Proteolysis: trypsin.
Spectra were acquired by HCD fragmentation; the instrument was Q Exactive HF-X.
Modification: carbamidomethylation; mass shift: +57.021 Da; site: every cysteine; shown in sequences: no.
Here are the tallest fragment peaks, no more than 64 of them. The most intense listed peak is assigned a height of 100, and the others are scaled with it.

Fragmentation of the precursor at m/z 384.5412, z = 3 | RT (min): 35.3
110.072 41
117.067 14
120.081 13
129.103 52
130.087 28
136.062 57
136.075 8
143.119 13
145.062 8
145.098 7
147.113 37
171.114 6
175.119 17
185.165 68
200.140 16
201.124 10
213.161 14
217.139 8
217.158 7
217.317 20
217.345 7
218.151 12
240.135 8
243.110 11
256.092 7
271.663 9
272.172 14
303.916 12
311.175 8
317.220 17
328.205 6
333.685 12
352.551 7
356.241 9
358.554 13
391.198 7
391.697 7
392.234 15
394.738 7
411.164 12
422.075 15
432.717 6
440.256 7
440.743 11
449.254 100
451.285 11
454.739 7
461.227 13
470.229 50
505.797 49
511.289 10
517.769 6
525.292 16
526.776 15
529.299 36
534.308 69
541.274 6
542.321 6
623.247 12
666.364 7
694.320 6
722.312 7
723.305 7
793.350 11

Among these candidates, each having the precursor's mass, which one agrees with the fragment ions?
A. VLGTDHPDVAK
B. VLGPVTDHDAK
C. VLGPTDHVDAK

Pick A, VLGTDHPDVAK. Tally of matched b and y ions: 10 for A, 5 for B and 5 for C.

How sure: 0.99
Explained peaks:
147.113 → y1
218.151 → y2
317.220 → y3
529.299 → y5
666.364 → y6
333.685 → y6^2+
391.198 → y7^2+
470.229 → y9^2+
526.776 → y10^2+
213.161 → b2
129.103 → y1-18
130.087 → y1-17
200.140 → y2-18
201.124 → y2-17
511.289 → y5-18
432.717 → y8-18^2+
461.227 → y9-18^2+
517.769 → y10-18^2+
185.165 → a2
411.164 → internal GTDH
110.072 → H immonium